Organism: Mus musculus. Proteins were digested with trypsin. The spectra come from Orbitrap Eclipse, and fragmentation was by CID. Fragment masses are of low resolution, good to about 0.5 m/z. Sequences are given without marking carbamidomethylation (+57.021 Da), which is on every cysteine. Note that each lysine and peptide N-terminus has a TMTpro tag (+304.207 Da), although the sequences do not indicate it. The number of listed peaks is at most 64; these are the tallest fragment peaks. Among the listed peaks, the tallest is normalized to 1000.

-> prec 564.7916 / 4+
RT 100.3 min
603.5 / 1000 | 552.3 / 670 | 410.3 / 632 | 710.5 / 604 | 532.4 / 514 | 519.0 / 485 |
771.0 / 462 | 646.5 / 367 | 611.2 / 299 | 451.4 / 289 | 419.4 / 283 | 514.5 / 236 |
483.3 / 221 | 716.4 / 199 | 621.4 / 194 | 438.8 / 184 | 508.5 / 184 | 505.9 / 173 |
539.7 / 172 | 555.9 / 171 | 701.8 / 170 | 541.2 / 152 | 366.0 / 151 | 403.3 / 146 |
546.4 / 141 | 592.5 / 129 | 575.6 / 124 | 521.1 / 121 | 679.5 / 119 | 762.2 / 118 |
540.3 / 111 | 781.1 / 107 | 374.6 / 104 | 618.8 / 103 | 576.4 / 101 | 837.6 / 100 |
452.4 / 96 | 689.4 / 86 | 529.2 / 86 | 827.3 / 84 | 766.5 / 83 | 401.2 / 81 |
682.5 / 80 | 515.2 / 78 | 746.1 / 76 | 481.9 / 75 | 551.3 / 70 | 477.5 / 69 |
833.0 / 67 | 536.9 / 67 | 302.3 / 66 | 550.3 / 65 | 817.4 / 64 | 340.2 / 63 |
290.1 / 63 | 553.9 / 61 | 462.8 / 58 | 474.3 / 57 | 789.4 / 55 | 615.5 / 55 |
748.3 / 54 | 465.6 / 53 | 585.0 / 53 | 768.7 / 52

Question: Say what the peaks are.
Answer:
290.1 → y2
403.3 → y3
532.4 → y4
603.5 → y5
302.3 → y5^2
716.4 → y6
611.2 → y10^2
646.5 → y11^2
710.5 → y12^2
746.1 → y13^2
789.4 → y14^2
833.0 → y15^2
592.5 → b3
679.5 → b4
766.5 → b5
837.6 → b6
519.0 → b8^2
771.0 → b12^2
451.4 → a2

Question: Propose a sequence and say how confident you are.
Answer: SSLSSAQADFNQLAELDR (firm)

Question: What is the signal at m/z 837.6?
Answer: That peak, m/z 837.6, is b6: the first 6 residues (SSLSSA), charge 1+.

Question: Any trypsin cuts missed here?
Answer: It has none.